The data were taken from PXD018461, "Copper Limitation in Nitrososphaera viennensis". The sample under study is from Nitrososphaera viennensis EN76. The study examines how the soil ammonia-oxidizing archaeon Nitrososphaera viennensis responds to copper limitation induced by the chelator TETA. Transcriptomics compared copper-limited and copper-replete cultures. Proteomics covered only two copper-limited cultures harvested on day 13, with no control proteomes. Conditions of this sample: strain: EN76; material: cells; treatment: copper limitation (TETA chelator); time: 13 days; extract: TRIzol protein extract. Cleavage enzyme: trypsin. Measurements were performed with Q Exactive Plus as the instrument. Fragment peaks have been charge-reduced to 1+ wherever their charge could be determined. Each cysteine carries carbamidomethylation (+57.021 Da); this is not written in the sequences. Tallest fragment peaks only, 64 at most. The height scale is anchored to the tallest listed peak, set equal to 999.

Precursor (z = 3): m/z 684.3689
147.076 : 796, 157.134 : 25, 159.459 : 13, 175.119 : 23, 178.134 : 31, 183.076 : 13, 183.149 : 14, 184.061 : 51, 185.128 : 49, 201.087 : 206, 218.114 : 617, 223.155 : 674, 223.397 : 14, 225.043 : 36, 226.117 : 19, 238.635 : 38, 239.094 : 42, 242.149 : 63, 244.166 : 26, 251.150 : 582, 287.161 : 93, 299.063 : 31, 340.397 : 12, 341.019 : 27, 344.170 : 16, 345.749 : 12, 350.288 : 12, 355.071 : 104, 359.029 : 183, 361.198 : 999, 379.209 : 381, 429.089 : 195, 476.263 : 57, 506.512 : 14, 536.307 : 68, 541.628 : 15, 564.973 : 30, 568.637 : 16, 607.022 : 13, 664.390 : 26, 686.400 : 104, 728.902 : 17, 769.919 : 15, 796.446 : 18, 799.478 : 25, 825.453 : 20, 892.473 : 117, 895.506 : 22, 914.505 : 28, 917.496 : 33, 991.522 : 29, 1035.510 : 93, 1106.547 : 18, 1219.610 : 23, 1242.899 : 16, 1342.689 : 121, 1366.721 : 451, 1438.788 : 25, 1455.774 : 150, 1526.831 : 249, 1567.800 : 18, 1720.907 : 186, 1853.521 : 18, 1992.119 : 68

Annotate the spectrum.
147.076	y_1
157.134	int(AL-CO)
185.128	int(AL)
201.087	y_2-NH3
218.114	y_2
223.155	a_2
226.117	int(QP)
238.635	b_4^2+
242.149	int(IQ)
251.150	b_2
287.161	b_5^2+
361.198	b_3-H2O
379.209	b_3
476.263	b_4
536.307	int(PPLLD)
686.400	b_6
799.478	b_7
892.473	y_16-NH3^2+
914.505	b_8
917.496	b_16^2+
1720.907	b_15

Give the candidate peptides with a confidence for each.
HIQPPLLDKKDNSYALAQ (prob. 99%)

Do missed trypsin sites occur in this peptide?
The count is 2, after K9 and K10.

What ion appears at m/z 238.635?
The annotation at m/z 238.635 is b_4^2+, which stands for the first 4 residues (HIQP), charge 2+.

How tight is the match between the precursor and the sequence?
The error is +0.1 ppm relative to the theoretical m/z of 684.3689.

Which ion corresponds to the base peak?
m/z: 361.198 | Ion: b_3-H2O | Description: the first 3 residues (HIQ), charge 1+ after loss of water